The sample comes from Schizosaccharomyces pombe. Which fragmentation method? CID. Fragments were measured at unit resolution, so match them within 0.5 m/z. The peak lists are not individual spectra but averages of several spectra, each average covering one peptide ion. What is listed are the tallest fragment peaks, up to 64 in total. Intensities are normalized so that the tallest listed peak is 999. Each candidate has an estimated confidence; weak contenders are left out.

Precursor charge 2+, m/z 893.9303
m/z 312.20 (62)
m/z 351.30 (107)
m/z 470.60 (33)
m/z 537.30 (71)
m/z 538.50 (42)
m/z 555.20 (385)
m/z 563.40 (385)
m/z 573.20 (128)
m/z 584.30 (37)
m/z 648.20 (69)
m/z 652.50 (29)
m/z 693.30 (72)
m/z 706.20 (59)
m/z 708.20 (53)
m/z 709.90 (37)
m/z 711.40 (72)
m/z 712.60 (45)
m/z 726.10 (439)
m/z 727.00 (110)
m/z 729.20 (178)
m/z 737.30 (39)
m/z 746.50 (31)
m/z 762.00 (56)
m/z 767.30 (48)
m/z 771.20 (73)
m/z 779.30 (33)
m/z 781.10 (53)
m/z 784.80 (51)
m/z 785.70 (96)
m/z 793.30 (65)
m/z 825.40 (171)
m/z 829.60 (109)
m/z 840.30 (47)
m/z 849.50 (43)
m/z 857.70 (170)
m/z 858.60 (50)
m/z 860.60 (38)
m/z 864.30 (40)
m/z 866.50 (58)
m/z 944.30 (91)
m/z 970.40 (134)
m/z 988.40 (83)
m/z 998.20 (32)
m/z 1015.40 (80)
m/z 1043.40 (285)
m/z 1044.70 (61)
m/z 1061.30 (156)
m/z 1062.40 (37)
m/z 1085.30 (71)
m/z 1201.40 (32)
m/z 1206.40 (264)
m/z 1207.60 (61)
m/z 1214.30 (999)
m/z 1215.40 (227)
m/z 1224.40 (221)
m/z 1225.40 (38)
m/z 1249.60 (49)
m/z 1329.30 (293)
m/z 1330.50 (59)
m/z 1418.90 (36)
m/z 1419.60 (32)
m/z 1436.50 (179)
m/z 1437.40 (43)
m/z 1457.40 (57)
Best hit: ESLKDPEYVYPDFGK
P(correct): 99%
Competing matches: n/a
Mods: none
Molecular formula: C83H119N17O27
Intensity explained: 77%
Bonds covered: 10 of 14
Organism: Schizosaccharomyces pombe
Residues the ladder does not order: P6-E7, P11-D12, F13-K15
Peak labels:
mz,ion
312.20,b3-H2O
351.30,y3
555.20,b5-H2O
563.40,y5
573.20,b5
708.20,y6-H2O
726.10,y6
727.00,y6 iso1
729.20,y12(2+)
771.20,a7
781.10,b7-H2O
785.70,y13(2+)
825.40,y7
829.60,y14(2+)
944.30,b8-H2O
970.40,y8-H2O
988.40,y8
1043.40,b9-H2O
1061.30,b9
1062.40,b9 iso1
1206.40,b10-H2O
1207.60,b10-H2O iso1
1214.30,y10
1215.40,y10 iso1
1224.40,b10
1225.40,b10 iso1
1329.30,y11
1330.50,y11 iso1
1419.60,b12-NH3
1436.50,b12
1437.40,b12 iso1
1457.40,y12